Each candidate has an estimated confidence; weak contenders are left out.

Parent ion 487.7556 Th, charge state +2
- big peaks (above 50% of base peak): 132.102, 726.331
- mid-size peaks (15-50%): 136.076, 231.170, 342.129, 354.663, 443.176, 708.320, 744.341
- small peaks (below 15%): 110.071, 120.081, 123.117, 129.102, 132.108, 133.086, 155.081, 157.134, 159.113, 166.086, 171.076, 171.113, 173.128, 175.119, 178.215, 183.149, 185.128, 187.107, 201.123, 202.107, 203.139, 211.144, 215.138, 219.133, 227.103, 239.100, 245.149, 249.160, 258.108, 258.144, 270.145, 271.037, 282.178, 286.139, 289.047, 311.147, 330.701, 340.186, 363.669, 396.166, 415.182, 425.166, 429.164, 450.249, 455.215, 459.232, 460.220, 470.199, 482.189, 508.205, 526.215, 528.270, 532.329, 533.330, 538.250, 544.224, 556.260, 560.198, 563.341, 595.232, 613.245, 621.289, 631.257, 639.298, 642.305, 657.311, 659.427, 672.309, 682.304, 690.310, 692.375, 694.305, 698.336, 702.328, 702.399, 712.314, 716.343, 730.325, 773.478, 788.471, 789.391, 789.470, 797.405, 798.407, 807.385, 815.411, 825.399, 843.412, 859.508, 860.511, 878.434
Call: LPEDTTSVL
Estimated probability: 99%
Chemical formula: C42H71N9O17
Mass error: -0.1 ppm
Cleavages seen: 7 of 8
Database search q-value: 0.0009
Organism: Homo sapiens
What each peak is: 132.10 -> y(1), 183.15 -> a(2), 211.14 -> b(2), 231.17 -> y(2), 340.19 -> b(3), 342.13 -> internal-PED, 443.18 -> internal-PEDT, 455.22 -> b(4), 528.27 -> a(5), 538.25 -> b(5)-H2O, 544.22 -> internal-PEDTT, 556.26 -> b(5), 631.26 -> internal-PEDTTS, 639.30 -> b(6)-H2O, 657.31 -> b(6), 716.34 -> a(7), 726.33 -> b(7)-H2O, 744.34 -> b(7), 815.41 -> a(8), 825.40 -> b(8)-H2O, 843.41 -> b(8)

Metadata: Sampled organism(s): Homo sapiens. Sample conditions: extract: HLA-I bound peptides (immunoprecipitation). The peptides under study were measured in the absence of a protease digestion step. Instrument and fragmentation method: Orbitrap Fusion Lumos, HCD.